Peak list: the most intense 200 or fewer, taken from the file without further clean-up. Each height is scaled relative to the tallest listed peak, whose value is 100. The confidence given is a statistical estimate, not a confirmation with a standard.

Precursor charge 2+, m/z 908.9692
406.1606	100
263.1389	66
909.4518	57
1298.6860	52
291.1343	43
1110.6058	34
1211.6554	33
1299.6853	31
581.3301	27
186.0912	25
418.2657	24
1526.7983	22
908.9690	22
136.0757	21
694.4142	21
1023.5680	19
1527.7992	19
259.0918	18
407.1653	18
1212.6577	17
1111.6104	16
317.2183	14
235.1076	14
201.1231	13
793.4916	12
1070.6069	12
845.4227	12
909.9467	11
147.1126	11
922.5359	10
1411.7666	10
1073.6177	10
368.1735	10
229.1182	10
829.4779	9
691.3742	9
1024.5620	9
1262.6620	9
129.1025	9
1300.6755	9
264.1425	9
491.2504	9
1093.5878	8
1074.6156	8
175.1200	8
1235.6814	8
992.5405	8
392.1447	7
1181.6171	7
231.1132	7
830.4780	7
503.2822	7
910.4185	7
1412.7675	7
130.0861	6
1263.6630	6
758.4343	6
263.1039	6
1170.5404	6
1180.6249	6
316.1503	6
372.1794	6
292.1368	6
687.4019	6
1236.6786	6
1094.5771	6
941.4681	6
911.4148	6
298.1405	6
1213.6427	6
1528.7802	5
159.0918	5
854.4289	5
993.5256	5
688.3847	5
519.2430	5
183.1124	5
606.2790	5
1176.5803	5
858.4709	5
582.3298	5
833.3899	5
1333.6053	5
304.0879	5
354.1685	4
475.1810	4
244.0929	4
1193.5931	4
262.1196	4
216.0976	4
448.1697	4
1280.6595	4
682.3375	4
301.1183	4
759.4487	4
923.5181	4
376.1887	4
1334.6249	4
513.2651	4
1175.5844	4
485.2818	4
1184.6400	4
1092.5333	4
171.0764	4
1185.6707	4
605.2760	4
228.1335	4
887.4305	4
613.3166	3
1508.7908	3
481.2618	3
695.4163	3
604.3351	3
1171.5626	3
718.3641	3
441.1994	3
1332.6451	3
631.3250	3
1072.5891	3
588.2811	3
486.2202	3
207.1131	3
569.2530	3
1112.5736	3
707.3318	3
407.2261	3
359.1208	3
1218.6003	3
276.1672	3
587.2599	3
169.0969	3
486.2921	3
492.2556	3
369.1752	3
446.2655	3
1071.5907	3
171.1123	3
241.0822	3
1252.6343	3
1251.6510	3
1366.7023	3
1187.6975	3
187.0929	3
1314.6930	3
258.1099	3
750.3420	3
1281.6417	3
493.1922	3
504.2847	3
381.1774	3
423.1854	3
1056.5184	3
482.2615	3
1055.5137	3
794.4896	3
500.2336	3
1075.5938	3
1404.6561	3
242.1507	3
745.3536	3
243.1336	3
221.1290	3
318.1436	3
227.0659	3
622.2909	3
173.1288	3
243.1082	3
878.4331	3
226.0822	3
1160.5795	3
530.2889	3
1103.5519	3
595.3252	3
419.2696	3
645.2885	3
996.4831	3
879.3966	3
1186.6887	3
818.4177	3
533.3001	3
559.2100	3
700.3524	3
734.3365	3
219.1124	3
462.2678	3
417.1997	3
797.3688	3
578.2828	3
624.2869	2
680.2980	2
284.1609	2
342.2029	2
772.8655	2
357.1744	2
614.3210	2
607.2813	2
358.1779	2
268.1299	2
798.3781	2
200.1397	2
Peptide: FE(+14.02)DLSTSTEVLYTGIK
Match confidence: 90%
Modified residues: methylation on E2
Monoisotopic mass: 1815.9142 Da
Share of listed intensity explained: 55%
Backbone bonds with an ion: 13 of 15
Measured neutral mass: 1815.924 Da
Order not shown by the fragments: F1-E2, G14-I15
Ions assigned: 129.1025 y1-H2O; 130.0861 y1-NH3; 136.0757 immonium Y; 147.1126 y1; 171.1123 internal GI; 173.1288 internal LS-CO; 183.1124 internal LS-H2O; 201.1231 internal LS; 229.1182 internal DL; 241.0822 internal E(+14.02)D-H2O; 259.0918 internal E(+14.02)D; 263.1389 a2; 264.1425 a2 iso1; 291.1343 b2; 292.1368 b2 iso1; 298.1405 internal DLS-H2O; 316.1503 internal DLS; 317.2183 y3; 342.2029 internal EVL; 354.1685 internal E(+14.02)DL-H2O; 372.1794 internal E(+14.02)DL; 406.1606 b3; 407.1653 b3 iso1; 417.1997 internal DLST; 418.2657 y4; 419.2696 y4 iso1; 491.2504 a4; 492.2556 a4 iso1; 503.2822 y9-H2O++; 519.2430 b4; 578.2828 a5; 581.3301 y5; 582.3298 y5 iso1; 606.2790 b5; 607.2813 b5 iso1; 694.4142 y6; 695.4163 y6 iso1; 707.3318 b6; 793.4916 y7; 794.4896 y7 iso1; 908.9690 prec++; 922.5359 y8; 1023.5680 y9; 1093.5878 y10-NH3; 1110.6058 y10; 1111.6104 y10 iso1; 1211.6554 y11; 1212.6577 y11 iso1; 1218.6003 b11-H2O; 1280.6595 y12-H2O; 1298.6860 y12; 1299.6853 y12 iso1; 1411.7666 y13; 1412.7675 y13 iso1; 1508.7908 y14-H2O; 1526.7983 y14; 1527.7992 y14 iso1

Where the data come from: organism=Maribacter sp. MAR_2009_72. The sample: strain: MAR_2009_72 (DSM 29384); material: cells; medium: HaHa_100V with 0.3 g/L casamino acids; treatment: galactose; dose: 2 g/L; time: harvest at OD600 0.25. The peptides come from proteins digested with trypsin. The spectra come from Q Exactive HF, and fragmentation was by HCD.